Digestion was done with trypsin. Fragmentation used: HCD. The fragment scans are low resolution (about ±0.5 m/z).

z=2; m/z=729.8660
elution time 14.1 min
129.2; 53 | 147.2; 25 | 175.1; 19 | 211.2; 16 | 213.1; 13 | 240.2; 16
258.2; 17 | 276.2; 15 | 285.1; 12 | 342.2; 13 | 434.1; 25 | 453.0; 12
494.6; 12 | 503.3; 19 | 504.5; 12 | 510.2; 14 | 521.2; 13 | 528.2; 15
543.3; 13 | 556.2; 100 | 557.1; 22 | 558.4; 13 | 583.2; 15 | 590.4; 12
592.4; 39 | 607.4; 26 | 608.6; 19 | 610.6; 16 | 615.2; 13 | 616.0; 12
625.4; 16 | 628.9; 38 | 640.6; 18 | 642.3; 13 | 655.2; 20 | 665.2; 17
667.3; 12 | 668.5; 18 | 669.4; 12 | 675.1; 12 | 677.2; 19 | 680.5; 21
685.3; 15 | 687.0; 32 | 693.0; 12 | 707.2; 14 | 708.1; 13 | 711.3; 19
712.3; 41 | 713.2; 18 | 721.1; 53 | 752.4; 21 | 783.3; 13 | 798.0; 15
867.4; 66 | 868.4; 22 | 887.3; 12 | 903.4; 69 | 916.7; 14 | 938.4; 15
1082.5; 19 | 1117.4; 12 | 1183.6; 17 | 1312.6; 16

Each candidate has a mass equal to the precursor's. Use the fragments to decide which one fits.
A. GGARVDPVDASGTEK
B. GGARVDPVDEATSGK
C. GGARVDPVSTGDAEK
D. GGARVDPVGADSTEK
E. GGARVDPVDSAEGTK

(A)
Matched ions (b and y): 16 for A, 11 for B, 12 for C, 12 for D and 11 for E.

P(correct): 0.99
Fragment ions: [(556.2, "b6"), (903.4, "y9"), (867.4, "b9"), (721.1, "prec-18^2"), (129.2, "y1-18"), (592.4, "y6"), (147.2, "y1"), (557.1, "b6 iso1"), (868.4, "b9 iso1"), (752.4, "b8"), (1082.5, "b12"), (1183.6, "b13"), (625.4, "a7"), (1312.6, "b14"), (938.4, "b10"), (528.2, "a6"), (276.2, "y2"), (707.2, "y7"), (521.2, "y5"), (342.2, "b4"), (1117.4, "y11")]